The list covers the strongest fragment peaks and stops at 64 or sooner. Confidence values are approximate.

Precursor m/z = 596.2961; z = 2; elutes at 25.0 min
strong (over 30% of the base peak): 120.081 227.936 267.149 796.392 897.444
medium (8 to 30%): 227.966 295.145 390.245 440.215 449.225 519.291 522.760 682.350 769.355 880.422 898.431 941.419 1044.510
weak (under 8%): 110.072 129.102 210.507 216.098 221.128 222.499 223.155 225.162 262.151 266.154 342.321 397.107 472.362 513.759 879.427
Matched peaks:
* 390.245 = y3
* 519.291 = y4
* 682.350 = y5
* 796.392 = y6
* 897.444 = y7
* 449.225 = y7(2+)
* 1044.510 = y8
* 522.760 = y8(2+)
* 295.145 = b2
* 129.102 = y1-H2O
* 879.427 = y7-H2O
* 880.422 = y7-NH3
* 440.215 = y7-H2O(2+)
* 513.759 = y8-H2O(2+)
* 267.149 = a2
* 216.098 = int TN
* 120.081 = imm. F
Top candidate: FFTNYESRK (0.99)
Modified residues: none
Molecular formula: C55H78N14O16
Error: +4.7 ppm
Explained intensity: 69%
Backbone bonds with an ion: 6 of 8

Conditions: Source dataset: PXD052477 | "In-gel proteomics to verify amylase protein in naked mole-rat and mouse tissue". The study covers Mus musculus and Heterocephalus glaber. Sample details: extract: in-gel tryptic digest. The proteins had been digested by trypsin. Run on Orbitrap Exploris 480, fragmented with HCD.